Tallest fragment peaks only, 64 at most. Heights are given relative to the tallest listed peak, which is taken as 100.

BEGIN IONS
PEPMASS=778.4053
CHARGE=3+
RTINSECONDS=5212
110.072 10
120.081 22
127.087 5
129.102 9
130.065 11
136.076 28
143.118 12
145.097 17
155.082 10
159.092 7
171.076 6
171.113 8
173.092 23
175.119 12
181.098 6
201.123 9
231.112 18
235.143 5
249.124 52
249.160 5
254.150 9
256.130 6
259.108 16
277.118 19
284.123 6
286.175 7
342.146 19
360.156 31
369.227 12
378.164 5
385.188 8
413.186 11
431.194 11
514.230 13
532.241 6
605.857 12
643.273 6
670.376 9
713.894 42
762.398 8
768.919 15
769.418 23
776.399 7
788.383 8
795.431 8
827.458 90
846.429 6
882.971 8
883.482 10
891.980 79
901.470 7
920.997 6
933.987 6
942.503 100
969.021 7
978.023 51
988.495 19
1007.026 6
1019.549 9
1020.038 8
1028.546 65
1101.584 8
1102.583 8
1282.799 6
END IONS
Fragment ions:
175.119	y1
788.383	y6
901.470	y7
988.495	y8
1101.584	y9
846.429	y14^2
171.113	b2
254.150	b3-H2O
143.118	a2
110.072	H immonium
136.076	Y immonium
1102.583	y9 13C
Top candidate: GLTTGVIYEGQLISIQQYGHR
How sure: fairly high
Competing matches: EFTATEVQSETALLTWRPPR via the M+1 peak - very low
Different peptides fit this precursor.
Modified residues: none
Elemental formula: C104H165N29O32
Theoretical neutral mass: 2332.2175 Da
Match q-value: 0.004
Source protein: Fibronectin (Fn1, Q3TCF1)
Protein positions: 670-690
Taxon: Mus musculus
Precursor neutral mass: 2332.194 Da
Residues the ladder does not order: G1-L2, T3-I7, Y8-L12, Q16-H20

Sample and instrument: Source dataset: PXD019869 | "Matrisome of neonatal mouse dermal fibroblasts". Species of origin: Mus musculus. The sample: material: extracellular matrix deposited by neonatal dermal fibroblasts; genotype: Spag17 heterozygous; extract: decellularized matrix, urea solubilized, deglycosylated, Lys-C/trypsin digest. Digestion: trypsin. Mass spectrometer: LTQ Orbitrap Velos.